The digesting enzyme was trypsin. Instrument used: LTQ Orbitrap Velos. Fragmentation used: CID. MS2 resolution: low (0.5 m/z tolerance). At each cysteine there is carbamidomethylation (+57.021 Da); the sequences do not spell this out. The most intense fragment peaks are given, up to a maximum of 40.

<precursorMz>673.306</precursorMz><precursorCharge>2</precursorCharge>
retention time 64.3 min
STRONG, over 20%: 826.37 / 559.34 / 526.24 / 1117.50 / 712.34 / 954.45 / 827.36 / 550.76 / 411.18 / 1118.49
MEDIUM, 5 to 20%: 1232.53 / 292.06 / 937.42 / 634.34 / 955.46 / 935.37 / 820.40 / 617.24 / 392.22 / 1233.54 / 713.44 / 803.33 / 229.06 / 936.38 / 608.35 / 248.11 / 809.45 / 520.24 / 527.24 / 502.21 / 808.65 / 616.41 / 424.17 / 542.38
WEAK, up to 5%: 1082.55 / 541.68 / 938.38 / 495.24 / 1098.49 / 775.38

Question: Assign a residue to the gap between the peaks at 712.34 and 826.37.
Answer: The distance between the peaks is 114.03, which fits the residue mass of asparagine (N), 114.04.

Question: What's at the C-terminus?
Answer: Lysine, symbol K.

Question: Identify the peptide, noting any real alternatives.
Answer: IDYQNWDYTK
Assignment confidence: 99%

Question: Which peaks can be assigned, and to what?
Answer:
- y2, 248.11
- y3, 411.18
- y4, 526.24
- y5, 712.34
- y6, 826.37
- y7, 954.45
- y8, 1117.50
- y8++, 559.34
- y9, 1232.53
- b2, 229.06
- b3, 392.22
- b4, 520.24
- b5, 634.34
- b6, 820.40
- b7, 935.37
- b8, 1098.49
- y6-NH3, 809.45
- y7-NH3, 937.42
- b4-H2O, 502.21
- b5-H2O, 616.41
- b5-NH3, 617.24
- b6-NH3, 803.33
- y4 isotope, 527.24
- y5 isotope, 713.44
- y6 isotope, 827.36
- y7-NH3 isotope, 938.38
- y7 isotope, 955.46
- y8 isotope, 1118.49
- y9 isotope, 1233.54

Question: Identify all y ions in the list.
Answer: y2, y3, y4, y5, y6, y7, y8 and y9.

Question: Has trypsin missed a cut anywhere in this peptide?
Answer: No missed sites.

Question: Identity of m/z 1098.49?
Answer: The signal at m/z 1098.49 is annotated b8: the first 8 residues (IDYQNWDY), charge 1+.

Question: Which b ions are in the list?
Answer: b2, b3, b4, b5, b6, b7 and b8.